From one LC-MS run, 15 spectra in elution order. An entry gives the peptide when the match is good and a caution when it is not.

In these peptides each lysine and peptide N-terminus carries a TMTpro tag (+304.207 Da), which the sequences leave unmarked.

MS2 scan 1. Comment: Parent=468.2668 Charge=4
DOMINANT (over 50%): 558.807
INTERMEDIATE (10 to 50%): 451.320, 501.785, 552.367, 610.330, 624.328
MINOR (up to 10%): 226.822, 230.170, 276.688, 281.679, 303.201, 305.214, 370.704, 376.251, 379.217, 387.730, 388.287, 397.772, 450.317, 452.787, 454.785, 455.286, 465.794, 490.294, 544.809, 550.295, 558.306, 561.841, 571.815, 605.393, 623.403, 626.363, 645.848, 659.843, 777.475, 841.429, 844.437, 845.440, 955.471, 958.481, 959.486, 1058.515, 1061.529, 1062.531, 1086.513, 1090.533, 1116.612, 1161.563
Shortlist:
  ANQRLDNMATK 0.99
Peak identities:
558.807	b_7 2+
501.785	b_6 2+
451.320	y_1
552.367	y_2
624.328	b_8 2+
605.393	y_3-H2O
305.214	whole tag
550.295	b_7-NH3 2+
623.403	y_3
387.730	b_4 2+
276.688	y_2 2+
659.843	b_9 2+
376.251	b_1
303.201	y_3-H2O 2+
1116.612	b_7
490.294	b_2
379.217	b_4-NH3 2+

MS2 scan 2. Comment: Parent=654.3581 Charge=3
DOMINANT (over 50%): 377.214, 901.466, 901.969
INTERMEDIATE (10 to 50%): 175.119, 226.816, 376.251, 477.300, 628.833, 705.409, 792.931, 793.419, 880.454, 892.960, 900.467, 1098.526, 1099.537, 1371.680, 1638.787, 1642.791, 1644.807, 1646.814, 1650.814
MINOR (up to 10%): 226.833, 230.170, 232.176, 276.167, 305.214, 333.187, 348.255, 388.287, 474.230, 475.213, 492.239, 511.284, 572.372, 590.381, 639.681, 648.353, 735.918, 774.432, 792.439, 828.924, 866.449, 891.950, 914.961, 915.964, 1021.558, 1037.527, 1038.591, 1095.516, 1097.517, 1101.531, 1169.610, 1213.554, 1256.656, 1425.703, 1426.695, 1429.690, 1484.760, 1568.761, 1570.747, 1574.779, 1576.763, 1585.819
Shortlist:
  ATIDSMNKDTTR 0.99
Peak identities:
377.214	y_3
628.833	y_8 2+
705.409	b_4
792.931	b_9 2+
376.251	b_1
793.419	y_11 2+
175.119	y_1
1371.680	y_9
477.300	b_2
1256.656	y_8
590.381	b_3
348.255	a_1
305.214	whole tag
792.439	b_5
492.239	y_4
276.167	y_2
648.353	precursor-H2O 3+
1484.760	y_10
1585.819	y_11
1037.527	b_7
572.372	b_3-H2O
475.213	y_4-NH3
774.432	b_5-H2O
511.284	y_6-NH3 2+
1038.591	y_6
1021.558	y_6-NH3
474.230	y_4-H2O
1169.610	y_7

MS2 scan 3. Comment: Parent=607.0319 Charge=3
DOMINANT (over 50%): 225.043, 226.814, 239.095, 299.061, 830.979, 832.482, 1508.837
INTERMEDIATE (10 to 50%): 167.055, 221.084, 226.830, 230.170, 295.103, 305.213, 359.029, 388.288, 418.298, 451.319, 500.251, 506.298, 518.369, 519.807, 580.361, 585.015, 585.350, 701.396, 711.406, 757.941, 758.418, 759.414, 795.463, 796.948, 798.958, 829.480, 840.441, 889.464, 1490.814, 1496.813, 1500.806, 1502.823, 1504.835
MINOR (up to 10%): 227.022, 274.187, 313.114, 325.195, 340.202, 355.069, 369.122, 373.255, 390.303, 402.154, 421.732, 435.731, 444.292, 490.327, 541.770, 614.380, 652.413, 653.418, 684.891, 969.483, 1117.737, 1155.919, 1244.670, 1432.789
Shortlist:
  IKEEMEK 0.75
  LEKEMEK 0.10
  none of these 0.15
The fragments do not clearly separate these candidates.
Peak identities (best match):
305.213	whole tag
451.319	y_1
418.298	b_1
580.361	y_2
701.396	y_6 2+
711.406	y_3
840.441	y_4
490.327	b_3 2+
390.303	a_1
969.483	y_5
684.891	b_6 2+

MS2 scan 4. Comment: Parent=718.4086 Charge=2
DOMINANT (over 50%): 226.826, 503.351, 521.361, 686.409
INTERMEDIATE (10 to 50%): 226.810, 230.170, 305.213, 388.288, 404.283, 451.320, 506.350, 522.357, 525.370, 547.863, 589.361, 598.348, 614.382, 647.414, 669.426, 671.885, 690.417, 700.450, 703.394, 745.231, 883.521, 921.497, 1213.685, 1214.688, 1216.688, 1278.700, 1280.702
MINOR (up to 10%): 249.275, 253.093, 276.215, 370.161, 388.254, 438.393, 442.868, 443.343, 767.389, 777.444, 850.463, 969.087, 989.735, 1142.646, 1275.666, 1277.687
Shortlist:
  M(ox)TVDFAK 0.85
  none of these 0.15
Peak identities:
686.409	precursor-CH4SO 2+
451.320	y_1
305.213	whole tag
703.394	b_4-CH4SO
522.357	y_2
669.426	y_3
921.497	b_6-CH4SO
883.521	y_5
850.463	b_5-CH4SO
767.389	b_4

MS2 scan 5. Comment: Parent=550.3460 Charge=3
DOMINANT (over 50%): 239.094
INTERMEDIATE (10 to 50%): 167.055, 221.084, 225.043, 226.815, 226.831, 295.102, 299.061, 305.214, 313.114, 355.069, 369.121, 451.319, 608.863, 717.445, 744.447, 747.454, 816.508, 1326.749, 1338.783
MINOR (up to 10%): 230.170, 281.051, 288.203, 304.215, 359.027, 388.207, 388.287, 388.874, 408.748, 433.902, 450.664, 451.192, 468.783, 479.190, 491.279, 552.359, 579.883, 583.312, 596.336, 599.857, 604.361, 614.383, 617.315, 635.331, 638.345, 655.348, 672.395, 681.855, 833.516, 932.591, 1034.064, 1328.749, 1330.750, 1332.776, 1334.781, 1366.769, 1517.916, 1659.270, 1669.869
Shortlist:
  GELLVPERK 0.90
Peak identities:
451.319	y_1
305.214	whole tag
816.508	b_5
717.445	b_4
604.361	b_3
833.516	y_4
491.279	b_2
408.748	y_4-NH3 2+
599.857	b_8 2+
579.883	y_7 2+
932.591	y_5
304.215	y_2 2+

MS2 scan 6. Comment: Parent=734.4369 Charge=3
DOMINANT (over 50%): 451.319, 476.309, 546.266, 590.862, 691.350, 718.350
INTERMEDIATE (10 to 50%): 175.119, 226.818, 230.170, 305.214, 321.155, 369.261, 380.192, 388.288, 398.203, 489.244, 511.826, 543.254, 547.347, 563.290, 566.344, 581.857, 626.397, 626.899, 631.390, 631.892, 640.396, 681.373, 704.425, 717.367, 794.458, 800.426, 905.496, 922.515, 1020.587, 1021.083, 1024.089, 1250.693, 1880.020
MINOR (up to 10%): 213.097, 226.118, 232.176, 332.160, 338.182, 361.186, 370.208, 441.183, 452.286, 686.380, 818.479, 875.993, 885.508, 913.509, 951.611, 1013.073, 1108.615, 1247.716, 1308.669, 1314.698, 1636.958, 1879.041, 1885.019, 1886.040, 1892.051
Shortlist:
  KVDAASVQLDDK 0.99
Peak identities:
451.319	y_1
476.309	b_3 2+
590.862	b_6 2+
681.373	y_3
704.425	b_8 2+
547.347	b_5 2+
566.344	y_2
794.458	y_4
305.214	whole tag
581.857	b_6-H2O 2+
640.396	b_7 2+
922.515	y_5
631.892	b_7-H2O 2+ 13C
631.390	b_7-H2O 2+
511.826	b_4 2+
1250.693	y_9
369.261	b_1 2+
905.496	y_5-NH3
818.479	b_10 2+
875.993	b_11 2+
951.611	b_3
1108.615	y_7

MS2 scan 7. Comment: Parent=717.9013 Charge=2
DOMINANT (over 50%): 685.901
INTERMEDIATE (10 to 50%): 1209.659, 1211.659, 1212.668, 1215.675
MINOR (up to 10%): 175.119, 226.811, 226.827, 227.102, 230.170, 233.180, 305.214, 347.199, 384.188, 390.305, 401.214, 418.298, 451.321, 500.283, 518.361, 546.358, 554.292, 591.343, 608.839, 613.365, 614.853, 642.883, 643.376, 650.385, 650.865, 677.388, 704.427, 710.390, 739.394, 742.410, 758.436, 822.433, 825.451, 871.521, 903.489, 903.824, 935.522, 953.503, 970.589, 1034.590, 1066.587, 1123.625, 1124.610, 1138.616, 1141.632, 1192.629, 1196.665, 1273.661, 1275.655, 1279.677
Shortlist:
  LQM(ox)ELVPER 0.99
Peak identities:
685.901	precursor-CH4SO 2+
401.214	y_3
418.298	b_1
384.188	y_3-NH3
613.365	y_5
970.589	b_6-CH4SO
175.119	y_1
871.521	b_5-CH4SO
758.436	b_4-CH4SO
953.503	y_8-CH4SO
390.305	a_1
546.358	b_2
825.451	y_7-CH4SO
305.214	whole tag
742.410	y_6
500.283	y_4
822.433	b_4
935.522	b_5
1034.590	b_6
518.361	a_2

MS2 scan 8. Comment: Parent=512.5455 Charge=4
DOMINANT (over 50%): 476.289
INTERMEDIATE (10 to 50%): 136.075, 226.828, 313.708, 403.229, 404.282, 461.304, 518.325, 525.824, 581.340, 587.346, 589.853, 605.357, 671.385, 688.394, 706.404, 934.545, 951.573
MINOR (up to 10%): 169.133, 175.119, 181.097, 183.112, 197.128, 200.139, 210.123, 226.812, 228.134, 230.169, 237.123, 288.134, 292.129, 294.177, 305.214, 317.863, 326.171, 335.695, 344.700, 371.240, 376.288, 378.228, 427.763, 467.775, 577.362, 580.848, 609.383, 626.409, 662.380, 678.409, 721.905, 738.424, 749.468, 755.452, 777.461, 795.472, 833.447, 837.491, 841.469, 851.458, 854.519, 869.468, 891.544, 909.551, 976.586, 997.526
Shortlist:
  VGGSTYQVPVEVRPVR 0.99
Peak identities:
476.289	y_8 2+
136.075	immonium Y
525.824	y_9 2+
589.853	y_10 2+
706.404	b_5
581.340	y_10-NH3 2+
688.394	b_5-H2O
518.325	b_3
605.357	b_4
671.385	y_11 2+
587.346	b_4-H2O
313.708	y_5 2+
404.282	b_1
951.573	y_8
461.304	b_2
934.545	y_8-NH3
292.129	internal YQ
200.139	internal QV-CO
467.775	y_8-NH3 2+
738.424	y_6-NH3
175.119	y_1
169.133	internal VP-CO
837.491	y_7-NH3
371.240	y_3
580.848	y_10-H2O 2+
427.763	y_7 2+
577.362	a_4
609.383	y_5-NH3
678.409	a_5
376.288	a_1
326.171	internal PVE
305.214	whole tag
626.409	y_5
197.128	internal VP
317.863	y_8 3+
869.468	b_6
721.905	y_12 2+
378.228	y_6 2+
662.380	y_11-H2O 2+
854.519	y_7
997.526	b_7
755.452	y_6
228.134	internal QV
841.469	a_6
851.458	b_6-H2O

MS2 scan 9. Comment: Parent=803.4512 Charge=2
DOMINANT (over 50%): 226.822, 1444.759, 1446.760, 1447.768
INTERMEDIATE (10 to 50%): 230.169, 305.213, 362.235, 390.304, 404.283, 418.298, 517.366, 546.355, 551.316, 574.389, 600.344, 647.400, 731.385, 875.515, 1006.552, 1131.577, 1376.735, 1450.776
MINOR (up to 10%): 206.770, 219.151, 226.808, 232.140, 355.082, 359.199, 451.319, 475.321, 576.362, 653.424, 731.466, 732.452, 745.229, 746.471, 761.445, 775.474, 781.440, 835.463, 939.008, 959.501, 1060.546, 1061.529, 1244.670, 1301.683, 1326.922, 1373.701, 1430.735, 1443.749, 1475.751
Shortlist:
  GLATVEMPVATGR 0.99
Peak identities:
875.515	b_6
731.385	y_7
1006.552	b_7
305.213	whole tag
600.344	y_6
362.235	b_1
1131.577	y_11
546.355	b_3
647.400	b_4
1060.546	y_10
475.321	b_2
959.501	y_9
746.471	b_5
1244.670	y_12
232.140	y_2

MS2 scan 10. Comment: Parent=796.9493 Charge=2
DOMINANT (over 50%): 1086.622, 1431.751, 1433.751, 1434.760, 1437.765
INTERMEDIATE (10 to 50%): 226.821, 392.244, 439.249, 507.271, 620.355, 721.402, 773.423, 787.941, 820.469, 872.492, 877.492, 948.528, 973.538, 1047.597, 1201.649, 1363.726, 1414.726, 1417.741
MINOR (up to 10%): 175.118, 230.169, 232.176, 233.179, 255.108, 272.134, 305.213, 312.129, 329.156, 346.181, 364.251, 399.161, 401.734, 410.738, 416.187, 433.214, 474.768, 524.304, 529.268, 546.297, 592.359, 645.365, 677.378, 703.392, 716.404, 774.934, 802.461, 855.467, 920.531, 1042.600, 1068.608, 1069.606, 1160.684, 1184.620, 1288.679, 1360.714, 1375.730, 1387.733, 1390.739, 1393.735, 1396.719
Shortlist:
  SDLTVGAVLSGNR 0.99
Peak identities:
1086.622	y_11
507.271	b_2
773.423	y_8
948.528	b_7
787.941	precursor-H2O 2+
721.402	b_4
973.538	y_10
1047.597	b_8
1201.649	y_12
620.355	b_3
872.492	y_9
392.244	b_1
877.492	b_6
820.469	b_5
175.118	y_1
546.297	y_5
433.214	y_4
416.187	y_4-NH3
1160.684	b_9
645.365	y_6
305.213	whole tag
529.268	y_5-NH3
802.461	b_5-H2O
716.404	y_7
272.134	y_2-NH3
703.392	b_4-H2O
346.181	y_3
329.156	y_3-NH3
920.531	a_7
1184.620	y_12-NH3
364.251	a_1
1069.606	y_11-H2O 13C
1068.608	y_11-H2O
592.359	a_3
855.467	y_9-NH3

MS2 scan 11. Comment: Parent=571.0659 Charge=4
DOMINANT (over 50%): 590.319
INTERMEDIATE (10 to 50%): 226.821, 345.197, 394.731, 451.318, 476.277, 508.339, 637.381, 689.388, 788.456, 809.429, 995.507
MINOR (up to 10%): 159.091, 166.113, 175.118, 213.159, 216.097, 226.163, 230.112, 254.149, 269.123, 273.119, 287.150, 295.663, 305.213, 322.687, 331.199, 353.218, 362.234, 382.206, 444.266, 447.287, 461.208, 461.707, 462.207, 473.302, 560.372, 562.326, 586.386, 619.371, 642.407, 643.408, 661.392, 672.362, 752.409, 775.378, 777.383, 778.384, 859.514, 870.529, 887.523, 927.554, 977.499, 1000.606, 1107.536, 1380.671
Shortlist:
  GNNVVVLGTQWGDEGK 0.99
Peak identities:
590.319	b_3
689.388	b_4
508.339	y_2
788.456	b_5
809.429	y_5
476.277	b_2
451.318	y_1
637.381	y_3
995.507	y_6
887.523	b_6
752.409	y_4
159.091	immonium W
661.392	a_4
562.326	a_3
305.213	whole tag
619.371	y_3-H2O
230.112	internal TQ
362.234	b_1
226.163	y_1 2+
213.159	internal VL
672.362	b_4-NH3
977.499	y_6-H2O
1000.606	b_7

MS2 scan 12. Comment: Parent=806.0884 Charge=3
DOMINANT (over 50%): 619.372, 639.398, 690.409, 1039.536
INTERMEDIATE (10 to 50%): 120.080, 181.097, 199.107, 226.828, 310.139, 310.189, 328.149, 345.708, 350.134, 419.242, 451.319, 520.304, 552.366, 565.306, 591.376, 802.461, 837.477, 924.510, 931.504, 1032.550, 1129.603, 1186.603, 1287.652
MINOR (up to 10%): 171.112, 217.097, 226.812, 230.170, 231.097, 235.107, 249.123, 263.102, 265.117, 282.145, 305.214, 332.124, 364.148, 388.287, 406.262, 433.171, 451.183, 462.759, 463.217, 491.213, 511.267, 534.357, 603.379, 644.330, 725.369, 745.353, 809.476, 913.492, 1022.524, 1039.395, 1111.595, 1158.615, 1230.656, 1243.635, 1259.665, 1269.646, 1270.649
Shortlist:
  TNVAFSDFTPTEYSTK 0.99
Peak identities:
690.409	b_4
639.398	y_3
619.372	b_3
1039.536	b_7
120.080	immonium F
802.461	y_4
552.366	y_2
451.319	y_1
1129.603	y_7
837.477	b_5
520.304	b_2
1287.652	b_9
328.149	internal PTE
310.139	internal PTE-H2O
931.504	y_5
1186.603	b_8
199.107	internal TP
591.376	a_3
565.306	y_7 2+
181.097	internal TP-H2O
924.510	b_6
350.134	internal FSD
1032.550	y_6
332.124	internal FSD-H2O
406.262	b_1
249.123	internal FT
171.112	internal VA
491.213	internal PTEY
364.148	internal DFT
451.183	internal SDFT
913.492	y_5-H2O
305.214	whole tag
1158.615	a_8
1111.595	y_7-H2O
235.107	internal FS
231.097	internal TE
534.357	y_2-H2O
1269.646	b_9-H2O
263.102	internal DF
1230.656	y_8
217.097	internal FS-H2O

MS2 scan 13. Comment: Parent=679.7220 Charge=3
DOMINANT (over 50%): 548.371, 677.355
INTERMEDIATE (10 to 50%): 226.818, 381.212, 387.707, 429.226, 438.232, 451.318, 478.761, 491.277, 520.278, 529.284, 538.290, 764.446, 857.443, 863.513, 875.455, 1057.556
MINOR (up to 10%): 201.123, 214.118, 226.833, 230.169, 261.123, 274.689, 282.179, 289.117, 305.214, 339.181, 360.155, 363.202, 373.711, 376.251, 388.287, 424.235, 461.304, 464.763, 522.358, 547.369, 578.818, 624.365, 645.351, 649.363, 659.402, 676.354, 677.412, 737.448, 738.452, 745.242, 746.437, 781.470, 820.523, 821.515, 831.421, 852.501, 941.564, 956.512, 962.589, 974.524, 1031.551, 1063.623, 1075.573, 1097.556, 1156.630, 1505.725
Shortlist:
  ADWPTVTVVSEPK 0.99
Peak identities:
548.371	y_2
677.355	b_3
451.318	y_1
491.277	b_2
875.455	b_5
764.446	y_4
1057.556	b_7-H2O
857.443	b_5-H2O
863.513	y_5
274.689	y_2 2+
974.524	b_6
1075.573	b_7
659.402	y_3-H2O
201.123	internal TV
649.363	a_3
305.214	whole tag
677.412	y_3
376.251	b_1
956.512	b_6-H2O
1063.623	y_7
746.437	y_4-H2O
962.589	y_6
1156.630	b_8-H2O

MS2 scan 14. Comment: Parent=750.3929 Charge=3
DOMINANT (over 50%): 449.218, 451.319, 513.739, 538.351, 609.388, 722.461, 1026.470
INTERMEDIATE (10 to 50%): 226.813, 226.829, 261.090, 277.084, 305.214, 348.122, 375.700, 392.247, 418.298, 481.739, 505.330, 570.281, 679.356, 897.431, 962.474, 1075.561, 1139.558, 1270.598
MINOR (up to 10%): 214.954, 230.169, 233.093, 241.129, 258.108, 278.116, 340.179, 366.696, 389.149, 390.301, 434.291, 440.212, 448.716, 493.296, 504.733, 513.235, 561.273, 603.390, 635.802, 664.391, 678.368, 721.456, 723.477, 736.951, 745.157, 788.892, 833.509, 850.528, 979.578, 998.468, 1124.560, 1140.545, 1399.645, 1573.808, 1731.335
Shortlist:
  STGEAM(ox)ELMEQLASK 0.99
Peak identities:
538.351	y_2
609.388	y_3
451.319	y_1
1026.470	b_7
1139.558	b_8
679.356	b_4
277.084	internal M(ox)E
897.431	b_6
305.214	whole tag
348.122	internal EAM(ox)
261.090	internal ME
962.474	b_7-CH4SO
392.247	b_1
1270.598	b_9
1075.561	b_8-CH4SO
1399.645	b_10
833.509	y_5-NH3
258.108	internal EQ
389.149	internal MEQ
979.578	y_6
850.528	y_5
493.296	b_2
434.291	y_1-NH3
233.093	internal ME-CO

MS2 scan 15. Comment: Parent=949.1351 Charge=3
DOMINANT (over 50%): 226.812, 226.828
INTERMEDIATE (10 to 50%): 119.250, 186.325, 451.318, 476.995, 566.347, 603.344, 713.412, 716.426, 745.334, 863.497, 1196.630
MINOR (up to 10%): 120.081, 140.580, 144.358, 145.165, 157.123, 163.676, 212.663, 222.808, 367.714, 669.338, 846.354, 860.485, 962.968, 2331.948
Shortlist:
  SPNIFFADVMDEEDAFFDK 0.90
Peak identities:
716.426	b_4
863.497	b_5
603.344	b_3
566.347	y_2
1196.630	b_8
713.412	y_3
451.318	y_1
860.485	y_4
120.081	immonium F

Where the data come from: Proteins were subjected to digestion with trypsin. MS used: Orbitrap Fusion Lumos.